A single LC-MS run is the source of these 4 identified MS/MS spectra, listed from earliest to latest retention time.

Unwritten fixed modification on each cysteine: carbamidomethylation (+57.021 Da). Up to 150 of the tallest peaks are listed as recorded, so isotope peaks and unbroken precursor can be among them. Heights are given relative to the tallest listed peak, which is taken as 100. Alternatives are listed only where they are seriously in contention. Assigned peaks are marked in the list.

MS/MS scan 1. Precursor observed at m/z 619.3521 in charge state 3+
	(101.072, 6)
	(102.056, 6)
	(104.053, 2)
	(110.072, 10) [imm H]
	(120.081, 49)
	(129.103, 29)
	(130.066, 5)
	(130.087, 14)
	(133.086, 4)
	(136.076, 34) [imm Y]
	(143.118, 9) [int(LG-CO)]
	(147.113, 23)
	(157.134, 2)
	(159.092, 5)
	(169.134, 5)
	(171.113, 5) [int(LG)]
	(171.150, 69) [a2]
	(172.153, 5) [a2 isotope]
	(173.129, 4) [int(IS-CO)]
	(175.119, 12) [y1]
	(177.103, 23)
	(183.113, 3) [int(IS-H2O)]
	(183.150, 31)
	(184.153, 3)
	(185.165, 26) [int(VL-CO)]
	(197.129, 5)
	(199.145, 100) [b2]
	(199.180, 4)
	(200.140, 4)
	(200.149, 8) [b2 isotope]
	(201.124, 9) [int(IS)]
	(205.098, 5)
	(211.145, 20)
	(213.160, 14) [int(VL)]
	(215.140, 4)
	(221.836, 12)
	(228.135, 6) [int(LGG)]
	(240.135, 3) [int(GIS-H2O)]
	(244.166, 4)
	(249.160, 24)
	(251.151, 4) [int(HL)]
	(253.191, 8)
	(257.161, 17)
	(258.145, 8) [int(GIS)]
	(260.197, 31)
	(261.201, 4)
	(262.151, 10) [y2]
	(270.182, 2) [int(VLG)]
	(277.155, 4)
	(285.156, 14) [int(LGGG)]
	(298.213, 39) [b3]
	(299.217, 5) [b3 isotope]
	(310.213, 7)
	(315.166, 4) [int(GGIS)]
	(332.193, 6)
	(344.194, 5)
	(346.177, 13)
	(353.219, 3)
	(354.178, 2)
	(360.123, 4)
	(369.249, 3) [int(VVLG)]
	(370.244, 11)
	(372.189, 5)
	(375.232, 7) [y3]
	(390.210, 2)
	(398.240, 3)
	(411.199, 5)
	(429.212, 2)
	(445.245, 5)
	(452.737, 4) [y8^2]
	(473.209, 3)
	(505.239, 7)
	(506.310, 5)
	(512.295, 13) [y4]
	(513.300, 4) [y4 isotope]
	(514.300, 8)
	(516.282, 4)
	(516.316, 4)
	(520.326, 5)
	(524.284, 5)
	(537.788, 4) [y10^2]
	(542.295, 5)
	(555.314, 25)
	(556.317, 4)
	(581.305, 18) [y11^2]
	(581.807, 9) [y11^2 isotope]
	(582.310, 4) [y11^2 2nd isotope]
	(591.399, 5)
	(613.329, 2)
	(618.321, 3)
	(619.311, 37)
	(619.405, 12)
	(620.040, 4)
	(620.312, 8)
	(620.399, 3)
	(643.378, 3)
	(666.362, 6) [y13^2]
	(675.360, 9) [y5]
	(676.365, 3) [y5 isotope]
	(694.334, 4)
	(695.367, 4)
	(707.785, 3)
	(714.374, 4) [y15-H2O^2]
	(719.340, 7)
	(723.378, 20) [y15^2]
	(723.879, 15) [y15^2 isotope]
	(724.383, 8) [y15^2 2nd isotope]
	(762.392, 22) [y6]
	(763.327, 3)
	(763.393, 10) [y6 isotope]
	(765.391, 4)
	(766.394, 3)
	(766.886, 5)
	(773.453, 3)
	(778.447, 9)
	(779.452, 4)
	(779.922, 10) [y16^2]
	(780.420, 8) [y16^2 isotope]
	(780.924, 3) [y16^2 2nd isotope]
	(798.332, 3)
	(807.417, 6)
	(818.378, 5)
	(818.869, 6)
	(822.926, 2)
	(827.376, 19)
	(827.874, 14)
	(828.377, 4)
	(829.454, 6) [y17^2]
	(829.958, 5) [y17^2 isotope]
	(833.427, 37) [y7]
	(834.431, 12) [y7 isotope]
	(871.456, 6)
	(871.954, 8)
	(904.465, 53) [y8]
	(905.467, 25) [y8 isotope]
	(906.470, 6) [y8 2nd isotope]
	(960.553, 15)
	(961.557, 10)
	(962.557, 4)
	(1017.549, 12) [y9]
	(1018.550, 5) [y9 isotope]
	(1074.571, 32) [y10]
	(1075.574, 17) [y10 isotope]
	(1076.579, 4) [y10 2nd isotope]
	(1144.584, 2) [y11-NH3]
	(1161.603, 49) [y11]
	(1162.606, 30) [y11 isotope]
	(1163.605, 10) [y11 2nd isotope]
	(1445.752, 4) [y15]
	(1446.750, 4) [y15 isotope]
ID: VVVLGGGISGLAASYHLSR
Confidence: very high
Next best: none

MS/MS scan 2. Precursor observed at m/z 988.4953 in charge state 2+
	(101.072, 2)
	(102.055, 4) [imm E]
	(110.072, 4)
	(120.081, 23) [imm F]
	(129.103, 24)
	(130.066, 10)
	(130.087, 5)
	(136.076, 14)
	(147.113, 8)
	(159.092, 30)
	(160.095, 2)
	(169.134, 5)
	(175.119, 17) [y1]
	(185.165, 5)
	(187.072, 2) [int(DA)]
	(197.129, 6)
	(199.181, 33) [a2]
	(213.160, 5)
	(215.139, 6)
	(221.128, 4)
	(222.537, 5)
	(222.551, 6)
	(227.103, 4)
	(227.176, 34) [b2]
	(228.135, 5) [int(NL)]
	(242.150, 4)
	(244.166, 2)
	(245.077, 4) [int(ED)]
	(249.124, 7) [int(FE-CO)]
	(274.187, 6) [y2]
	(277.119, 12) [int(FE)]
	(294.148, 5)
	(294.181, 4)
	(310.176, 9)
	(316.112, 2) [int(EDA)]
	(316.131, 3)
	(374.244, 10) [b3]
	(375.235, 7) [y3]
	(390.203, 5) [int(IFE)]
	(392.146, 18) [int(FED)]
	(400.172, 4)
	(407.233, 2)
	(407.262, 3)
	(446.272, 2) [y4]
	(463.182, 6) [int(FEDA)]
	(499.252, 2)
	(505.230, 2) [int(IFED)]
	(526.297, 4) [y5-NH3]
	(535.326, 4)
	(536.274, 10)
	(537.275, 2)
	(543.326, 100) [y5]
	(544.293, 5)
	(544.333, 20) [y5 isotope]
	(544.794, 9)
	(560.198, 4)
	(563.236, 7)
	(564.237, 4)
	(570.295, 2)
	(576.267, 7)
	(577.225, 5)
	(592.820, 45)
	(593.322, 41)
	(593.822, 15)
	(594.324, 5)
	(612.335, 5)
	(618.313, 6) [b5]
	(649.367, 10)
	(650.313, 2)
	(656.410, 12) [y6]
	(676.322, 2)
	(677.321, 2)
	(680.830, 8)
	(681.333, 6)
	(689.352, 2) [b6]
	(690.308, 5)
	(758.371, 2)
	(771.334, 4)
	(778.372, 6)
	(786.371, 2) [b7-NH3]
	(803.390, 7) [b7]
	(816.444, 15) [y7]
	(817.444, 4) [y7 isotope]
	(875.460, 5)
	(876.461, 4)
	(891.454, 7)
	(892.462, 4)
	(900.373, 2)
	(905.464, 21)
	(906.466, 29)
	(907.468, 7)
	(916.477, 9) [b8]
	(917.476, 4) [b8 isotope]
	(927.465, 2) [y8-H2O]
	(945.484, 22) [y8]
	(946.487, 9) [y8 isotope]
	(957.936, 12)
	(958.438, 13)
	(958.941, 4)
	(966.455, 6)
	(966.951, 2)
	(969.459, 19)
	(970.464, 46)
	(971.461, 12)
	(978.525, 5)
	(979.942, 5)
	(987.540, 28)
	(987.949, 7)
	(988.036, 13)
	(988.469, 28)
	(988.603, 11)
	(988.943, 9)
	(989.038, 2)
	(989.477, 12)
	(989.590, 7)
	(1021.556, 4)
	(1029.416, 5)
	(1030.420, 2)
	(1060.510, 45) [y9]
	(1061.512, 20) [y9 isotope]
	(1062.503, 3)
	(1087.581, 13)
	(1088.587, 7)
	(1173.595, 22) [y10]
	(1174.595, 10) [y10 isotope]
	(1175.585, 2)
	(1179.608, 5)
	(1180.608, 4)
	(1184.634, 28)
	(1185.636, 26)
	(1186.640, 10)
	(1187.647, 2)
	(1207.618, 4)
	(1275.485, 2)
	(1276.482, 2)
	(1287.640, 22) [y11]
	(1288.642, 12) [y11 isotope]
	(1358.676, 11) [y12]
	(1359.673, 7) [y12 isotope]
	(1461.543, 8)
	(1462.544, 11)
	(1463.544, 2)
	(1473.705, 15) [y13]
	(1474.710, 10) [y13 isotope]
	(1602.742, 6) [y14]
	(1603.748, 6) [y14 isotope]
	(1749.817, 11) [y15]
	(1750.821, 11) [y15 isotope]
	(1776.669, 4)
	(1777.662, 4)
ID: IIFEDANLDECIPATVR
Confidence: very high
Next best: none

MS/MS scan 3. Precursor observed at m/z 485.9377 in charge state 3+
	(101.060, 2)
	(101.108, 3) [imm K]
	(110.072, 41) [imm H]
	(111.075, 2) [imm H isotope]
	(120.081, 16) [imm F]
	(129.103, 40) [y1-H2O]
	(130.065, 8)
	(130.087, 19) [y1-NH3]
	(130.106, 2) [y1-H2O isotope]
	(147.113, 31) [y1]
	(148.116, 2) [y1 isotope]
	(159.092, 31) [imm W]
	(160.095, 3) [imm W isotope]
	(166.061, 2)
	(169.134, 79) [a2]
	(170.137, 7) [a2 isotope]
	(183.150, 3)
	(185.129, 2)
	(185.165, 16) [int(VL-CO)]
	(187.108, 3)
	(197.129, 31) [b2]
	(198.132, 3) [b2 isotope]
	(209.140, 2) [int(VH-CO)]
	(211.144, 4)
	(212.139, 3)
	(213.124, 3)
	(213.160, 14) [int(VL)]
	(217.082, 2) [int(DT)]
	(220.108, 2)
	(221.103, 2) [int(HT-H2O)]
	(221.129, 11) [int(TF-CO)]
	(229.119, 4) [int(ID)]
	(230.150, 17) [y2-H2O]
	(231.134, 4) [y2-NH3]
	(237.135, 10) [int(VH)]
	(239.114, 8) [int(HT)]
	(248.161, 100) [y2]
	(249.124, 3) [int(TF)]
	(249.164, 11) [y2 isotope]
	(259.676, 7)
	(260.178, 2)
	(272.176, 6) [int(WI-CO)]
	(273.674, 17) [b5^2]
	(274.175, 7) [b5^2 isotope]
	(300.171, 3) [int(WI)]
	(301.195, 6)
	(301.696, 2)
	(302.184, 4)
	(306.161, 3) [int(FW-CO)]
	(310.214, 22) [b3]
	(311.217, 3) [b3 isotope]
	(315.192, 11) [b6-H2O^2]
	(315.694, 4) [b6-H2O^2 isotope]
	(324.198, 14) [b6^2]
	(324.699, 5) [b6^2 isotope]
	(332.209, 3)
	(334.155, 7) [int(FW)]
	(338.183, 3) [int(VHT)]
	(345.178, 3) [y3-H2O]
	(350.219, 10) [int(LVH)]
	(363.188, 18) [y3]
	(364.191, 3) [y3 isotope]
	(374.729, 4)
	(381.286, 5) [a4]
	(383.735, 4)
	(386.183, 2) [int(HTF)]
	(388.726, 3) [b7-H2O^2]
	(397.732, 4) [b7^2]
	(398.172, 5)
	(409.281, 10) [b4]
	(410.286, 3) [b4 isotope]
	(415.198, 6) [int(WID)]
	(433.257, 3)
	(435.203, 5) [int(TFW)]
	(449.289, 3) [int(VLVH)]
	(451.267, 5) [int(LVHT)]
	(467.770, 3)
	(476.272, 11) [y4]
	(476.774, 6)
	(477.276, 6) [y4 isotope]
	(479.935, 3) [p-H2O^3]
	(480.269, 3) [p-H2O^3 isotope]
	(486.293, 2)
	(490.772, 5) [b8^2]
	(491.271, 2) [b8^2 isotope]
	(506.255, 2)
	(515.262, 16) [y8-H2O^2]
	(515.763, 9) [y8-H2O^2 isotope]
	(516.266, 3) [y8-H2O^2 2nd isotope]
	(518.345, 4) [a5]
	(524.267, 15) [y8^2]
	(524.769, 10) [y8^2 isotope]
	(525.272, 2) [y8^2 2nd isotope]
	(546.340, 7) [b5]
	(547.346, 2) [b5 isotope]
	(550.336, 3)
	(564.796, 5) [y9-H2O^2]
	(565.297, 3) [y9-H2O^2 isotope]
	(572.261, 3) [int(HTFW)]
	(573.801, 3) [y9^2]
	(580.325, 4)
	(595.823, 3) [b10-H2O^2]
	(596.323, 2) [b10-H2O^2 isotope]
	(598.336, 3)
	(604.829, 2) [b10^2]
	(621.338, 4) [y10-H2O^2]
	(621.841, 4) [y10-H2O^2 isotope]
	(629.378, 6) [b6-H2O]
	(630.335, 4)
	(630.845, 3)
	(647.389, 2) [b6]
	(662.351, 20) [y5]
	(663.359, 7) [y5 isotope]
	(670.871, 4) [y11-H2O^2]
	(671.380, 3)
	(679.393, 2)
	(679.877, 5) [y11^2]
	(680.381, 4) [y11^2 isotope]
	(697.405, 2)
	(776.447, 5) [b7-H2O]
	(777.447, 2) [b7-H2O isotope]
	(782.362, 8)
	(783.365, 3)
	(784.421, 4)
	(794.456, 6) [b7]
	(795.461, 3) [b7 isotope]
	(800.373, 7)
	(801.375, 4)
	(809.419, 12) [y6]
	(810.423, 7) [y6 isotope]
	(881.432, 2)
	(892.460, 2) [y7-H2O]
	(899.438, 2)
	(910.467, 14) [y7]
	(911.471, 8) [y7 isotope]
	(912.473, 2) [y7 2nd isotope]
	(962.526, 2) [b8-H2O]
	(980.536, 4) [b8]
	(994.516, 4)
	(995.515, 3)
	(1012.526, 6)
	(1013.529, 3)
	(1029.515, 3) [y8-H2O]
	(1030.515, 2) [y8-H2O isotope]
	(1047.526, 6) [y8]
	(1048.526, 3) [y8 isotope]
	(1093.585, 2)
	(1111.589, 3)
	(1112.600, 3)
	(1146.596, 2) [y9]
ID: PVLVHTFWIDTK
Confidence: very high
Next best: none

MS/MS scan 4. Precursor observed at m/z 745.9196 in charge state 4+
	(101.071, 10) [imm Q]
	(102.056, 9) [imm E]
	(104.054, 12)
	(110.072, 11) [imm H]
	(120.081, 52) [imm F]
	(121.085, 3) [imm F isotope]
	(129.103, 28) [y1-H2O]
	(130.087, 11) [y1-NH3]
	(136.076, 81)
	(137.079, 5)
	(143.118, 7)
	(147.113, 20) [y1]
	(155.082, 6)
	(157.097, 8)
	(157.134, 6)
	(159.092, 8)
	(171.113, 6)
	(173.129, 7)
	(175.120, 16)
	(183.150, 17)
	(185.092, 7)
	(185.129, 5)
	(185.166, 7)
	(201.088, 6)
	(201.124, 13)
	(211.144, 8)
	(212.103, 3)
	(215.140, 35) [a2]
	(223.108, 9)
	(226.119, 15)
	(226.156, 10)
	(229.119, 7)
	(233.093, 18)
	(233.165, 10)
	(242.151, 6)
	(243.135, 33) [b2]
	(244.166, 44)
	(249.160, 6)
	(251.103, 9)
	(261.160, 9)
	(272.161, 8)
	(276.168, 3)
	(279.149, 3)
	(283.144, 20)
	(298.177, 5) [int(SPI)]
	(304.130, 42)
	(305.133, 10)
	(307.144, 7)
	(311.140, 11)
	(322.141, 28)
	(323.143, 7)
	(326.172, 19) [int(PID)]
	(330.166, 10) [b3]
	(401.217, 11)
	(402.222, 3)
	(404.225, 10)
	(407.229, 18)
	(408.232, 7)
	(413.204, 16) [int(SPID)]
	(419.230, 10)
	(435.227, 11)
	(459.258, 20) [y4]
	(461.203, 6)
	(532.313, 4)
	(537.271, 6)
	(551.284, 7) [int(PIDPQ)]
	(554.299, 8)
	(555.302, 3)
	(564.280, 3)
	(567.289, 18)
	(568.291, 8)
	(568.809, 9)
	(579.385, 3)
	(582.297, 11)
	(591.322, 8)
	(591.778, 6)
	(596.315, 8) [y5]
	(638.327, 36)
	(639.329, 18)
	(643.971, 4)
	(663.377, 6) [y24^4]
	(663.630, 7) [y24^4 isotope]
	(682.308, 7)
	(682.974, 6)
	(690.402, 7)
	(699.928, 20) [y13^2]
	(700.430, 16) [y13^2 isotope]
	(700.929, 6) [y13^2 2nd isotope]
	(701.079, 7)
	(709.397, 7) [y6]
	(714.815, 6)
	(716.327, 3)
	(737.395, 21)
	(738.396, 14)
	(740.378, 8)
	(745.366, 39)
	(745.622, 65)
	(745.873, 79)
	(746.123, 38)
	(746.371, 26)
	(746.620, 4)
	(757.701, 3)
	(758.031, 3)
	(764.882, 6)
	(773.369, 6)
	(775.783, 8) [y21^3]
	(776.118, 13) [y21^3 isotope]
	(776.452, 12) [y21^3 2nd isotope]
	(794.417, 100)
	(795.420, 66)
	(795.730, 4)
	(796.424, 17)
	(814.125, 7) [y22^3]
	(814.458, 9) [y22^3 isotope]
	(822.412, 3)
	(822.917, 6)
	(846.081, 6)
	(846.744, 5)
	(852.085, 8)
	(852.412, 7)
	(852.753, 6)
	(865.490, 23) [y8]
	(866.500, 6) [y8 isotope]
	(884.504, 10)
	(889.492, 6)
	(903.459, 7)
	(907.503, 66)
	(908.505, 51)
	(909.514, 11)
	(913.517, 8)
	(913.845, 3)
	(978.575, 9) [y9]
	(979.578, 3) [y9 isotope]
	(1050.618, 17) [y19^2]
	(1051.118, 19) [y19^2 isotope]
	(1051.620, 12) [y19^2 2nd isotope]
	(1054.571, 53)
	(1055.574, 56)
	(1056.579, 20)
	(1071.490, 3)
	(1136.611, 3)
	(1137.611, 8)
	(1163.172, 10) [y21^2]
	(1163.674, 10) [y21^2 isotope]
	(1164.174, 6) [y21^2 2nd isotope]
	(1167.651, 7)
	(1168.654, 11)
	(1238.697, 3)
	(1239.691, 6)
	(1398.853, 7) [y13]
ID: LESPIDPQPLSFKEPPLLLGVLHPNTK picked at isotope +1
Confidence: high
Next best: none

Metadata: Taxonomy: Homo sapiens. The sample: material: kidney tissue; method: LC-MS/MS, Q Exactive HF. Precursor fragmentation: HCD.